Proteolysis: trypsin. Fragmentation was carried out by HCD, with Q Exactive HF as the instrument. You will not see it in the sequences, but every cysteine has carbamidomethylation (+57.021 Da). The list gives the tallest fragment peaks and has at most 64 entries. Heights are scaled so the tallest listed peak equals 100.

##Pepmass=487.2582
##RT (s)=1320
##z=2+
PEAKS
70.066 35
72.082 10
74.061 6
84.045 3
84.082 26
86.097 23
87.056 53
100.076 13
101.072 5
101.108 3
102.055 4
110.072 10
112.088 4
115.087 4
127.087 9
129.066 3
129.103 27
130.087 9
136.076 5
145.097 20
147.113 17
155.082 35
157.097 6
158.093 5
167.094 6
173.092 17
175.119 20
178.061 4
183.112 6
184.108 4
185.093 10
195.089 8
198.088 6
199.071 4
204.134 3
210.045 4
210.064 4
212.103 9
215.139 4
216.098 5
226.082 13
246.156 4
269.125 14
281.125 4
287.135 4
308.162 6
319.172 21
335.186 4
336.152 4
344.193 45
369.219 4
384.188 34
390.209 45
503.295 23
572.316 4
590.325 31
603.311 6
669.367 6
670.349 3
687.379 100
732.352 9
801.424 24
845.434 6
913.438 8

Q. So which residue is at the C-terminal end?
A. Arginine, R.

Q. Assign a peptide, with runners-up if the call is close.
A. ATNPSIAGSR
How sure: confident, 99%
Could also be: none in contention

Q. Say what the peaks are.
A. 70.066 -> immonium P; 74.061 -> immonium T; 86.097 -> immonium L/I; 87.056 -> immonium N; 101.072 -> internal AG-CO; 112.088 -> immonium R-NH3; 129.066 -> internal AG; 145.097 -> a2+; 155.082 -> b2-H2O+; 157.097 -> internal PS-CO; 158.093 -> y1-NH3+; 173.092 -> b2+; 175.119 -> y1+; 184.108 -> internal NP-CO; 185.093 -> internal PS; 198.088 -> internal TN-H2O; 212.103 -> internal NP; 216.098 -> internal TN; 269.125 -> b3-H2O+; 287.135 -> b3+; 319.172 -> y3+; 335.186 -> y7-H2O++; 344.193 -> y7++; 384.188 -> b4+; 390.209 -> y4+; 503.295 -> y5+; 572.316 -> y6-H2O+; 590.325 -> y6+; 669.367 -> y7-H2O+; 670.349 -> y7-NH3+; 687.379 -> y7+; 801.424 -> y8+

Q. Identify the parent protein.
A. Dolichyl-diphosphooligosaccharide--protein glycosyltransferase 48 kDa subunit (ostb-1, P45971, Caenorhabditis elegans), residues 209 to 218.

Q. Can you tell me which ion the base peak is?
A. That peak, m/z 687.379, is y7+: the last 7 residues (PSIAGSR), charge 1+.

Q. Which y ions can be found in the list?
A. y1, y3, y4, y5, y6, y7 and y8.